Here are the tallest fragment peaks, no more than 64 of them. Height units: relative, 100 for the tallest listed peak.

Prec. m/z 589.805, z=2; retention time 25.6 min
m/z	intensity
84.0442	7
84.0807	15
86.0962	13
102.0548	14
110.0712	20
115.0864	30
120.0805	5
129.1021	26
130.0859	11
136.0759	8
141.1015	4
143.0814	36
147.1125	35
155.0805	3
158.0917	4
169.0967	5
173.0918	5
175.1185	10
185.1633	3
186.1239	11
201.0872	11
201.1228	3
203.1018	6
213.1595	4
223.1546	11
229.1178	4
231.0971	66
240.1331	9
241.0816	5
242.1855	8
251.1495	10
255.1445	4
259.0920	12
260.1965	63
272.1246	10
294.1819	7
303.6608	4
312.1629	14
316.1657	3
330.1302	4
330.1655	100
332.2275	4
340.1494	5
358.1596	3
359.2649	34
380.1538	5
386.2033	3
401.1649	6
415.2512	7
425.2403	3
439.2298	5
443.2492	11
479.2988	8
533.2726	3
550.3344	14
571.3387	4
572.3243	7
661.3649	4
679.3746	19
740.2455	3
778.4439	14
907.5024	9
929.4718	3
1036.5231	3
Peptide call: AAEEVEAK[+57.0215]FK
Estimated probability: 90%
Mods: carbamidomethylation on K8 | Intensity explained: 36% | Bond coverage: 8 of 9 | From protein: MICOS complex subunit MIC19 (CHCHD3, Q9NX63) | Precursor neutral mass: 1177.595 Da
Annotated peaks:
147.11  y1 +K
294.18  y2 +F
479.30  y3 +K[+57.0215]
550.33  y4 +A
679.37  y5 +E
778.44  y6 +V
907.50  y7 +E
1036.52  y8 +E
143.08  b2 +AA
272.12  b3 +E
401.16  b4 +E
129.10  y1-H2O
130.09  y1-NH3
661.36  y5-H2O
115.09  a2
330.13  int(AEE)
340.15  int(EEV-H2O)
358.16  int(EEV)
386.20  int(EAK[+57.0215])
533.27  int(EAK[+57.0215]F)
84.04  Imm-E-H2O
84.08  Imm-K-NH3
102.05  Imm-E
120.08  Imm-F

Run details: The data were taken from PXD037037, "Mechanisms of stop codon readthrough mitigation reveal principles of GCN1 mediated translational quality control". The study covers Caenorhabditis elegans and Homo sapiens. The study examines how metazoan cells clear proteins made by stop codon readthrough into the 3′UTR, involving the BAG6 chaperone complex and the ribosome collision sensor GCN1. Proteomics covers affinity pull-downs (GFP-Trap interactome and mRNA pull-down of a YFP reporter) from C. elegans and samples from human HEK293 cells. Protease: trypsin. Acquired on Q Exactive HF with HCD.